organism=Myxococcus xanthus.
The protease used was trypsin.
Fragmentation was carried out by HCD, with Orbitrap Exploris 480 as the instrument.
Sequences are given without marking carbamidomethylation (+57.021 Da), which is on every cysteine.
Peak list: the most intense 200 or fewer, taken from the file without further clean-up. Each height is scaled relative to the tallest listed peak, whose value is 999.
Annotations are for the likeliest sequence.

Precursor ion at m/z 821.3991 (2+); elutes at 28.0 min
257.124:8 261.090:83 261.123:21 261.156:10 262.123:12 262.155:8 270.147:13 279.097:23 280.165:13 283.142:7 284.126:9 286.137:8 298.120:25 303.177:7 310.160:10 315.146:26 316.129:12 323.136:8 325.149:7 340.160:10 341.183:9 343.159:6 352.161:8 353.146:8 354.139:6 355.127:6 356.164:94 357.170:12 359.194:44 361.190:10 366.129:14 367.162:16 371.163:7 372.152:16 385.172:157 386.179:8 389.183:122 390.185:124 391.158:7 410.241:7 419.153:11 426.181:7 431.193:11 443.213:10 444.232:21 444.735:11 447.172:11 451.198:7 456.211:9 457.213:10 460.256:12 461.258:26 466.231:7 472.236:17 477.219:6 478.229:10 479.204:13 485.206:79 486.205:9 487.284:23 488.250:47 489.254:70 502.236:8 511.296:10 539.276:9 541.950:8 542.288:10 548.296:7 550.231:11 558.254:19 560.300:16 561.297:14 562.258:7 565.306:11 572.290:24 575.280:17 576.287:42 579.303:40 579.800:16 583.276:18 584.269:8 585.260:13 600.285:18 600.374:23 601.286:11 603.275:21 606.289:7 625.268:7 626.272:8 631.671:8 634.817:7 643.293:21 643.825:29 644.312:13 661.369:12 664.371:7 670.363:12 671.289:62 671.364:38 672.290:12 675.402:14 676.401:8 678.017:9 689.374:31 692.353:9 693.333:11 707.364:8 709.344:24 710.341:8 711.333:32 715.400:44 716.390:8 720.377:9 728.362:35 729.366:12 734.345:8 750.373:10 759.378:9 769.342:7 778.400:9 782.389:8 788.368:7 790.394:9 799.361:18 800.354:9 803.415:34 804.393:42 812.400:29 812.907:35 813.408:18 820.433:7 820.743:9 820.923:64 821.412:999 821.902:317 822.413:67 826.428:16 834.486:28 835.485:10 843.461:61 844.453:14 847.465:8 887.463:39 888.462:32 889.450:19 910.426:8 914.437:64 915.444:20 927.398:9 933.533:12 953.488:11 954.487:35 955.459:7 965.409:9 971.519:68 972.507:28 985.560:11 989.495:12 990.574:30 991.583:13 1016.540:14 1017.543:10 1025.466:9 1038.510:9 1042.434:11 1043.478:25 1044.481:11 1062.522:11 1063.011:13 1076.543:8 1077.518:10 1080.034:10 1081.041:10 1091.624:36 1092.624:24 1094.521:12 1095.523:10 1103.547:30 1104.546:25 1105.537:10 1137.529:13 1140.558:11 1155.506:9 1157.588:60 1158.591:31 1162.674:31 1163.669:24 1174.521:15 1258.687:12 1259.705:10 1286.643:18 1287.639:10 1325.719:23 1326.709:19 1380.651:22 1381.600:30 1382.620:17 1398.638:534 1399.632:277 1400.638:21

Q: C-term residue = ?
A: Lysine (K).

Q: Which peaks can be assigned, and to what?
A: y3 359.194, y4 487.284, y5 600.374, y6 715.400, y7 843.461, y8 971.519, y9 1157.588, y9(2+) 579.303, y10 1286.643, y10(2+) 643.825, y11(2+) 709.344, b3 356.164, b4 485.206, b5 671.289, b7 927.398, b8 1042.434, b11 1398.638, y3-H2O 341.183, y7-NH3 826.428, y8-NH3 954.487, y10-H2O(2+) 634.817, a4 457.213, a5 643.293, p-H2O(2+) 812.400, int(QQ) 257.124, int(ME) 261.090, int(EW-H2O) 298.120, int(WQ) 315.146, int(EW) 316.129, int(QQD) 372.152, int(MEW) 447.172, b3+i 357.170, b4+i 486.205, y9(2+)+i 579.800, b5+i 672.290, p-H2O(2+)+i 812.907, p-H2O(2+)+2i 813.408, y9+i 1158.591, y10+i 1287.639, b11+i 1399.632, b11+2i 1400.638

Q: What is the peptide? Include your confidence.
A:
- [Gln->pyro-Glu]-QLMEWQQDLKDPK (99%)

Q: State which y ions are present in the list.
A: y3, y4, y5, y6, y7, y8, y9, y10 and y11.

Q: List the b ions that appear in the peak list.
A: b3, b4, b5, b7, b8 and b11.

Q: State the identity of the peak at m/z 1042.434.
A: m/z 1042.434 is b8: the first 8 residues (QLMEWQQD), charge 1+.

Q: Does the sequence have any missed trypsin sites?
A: 1: after K10.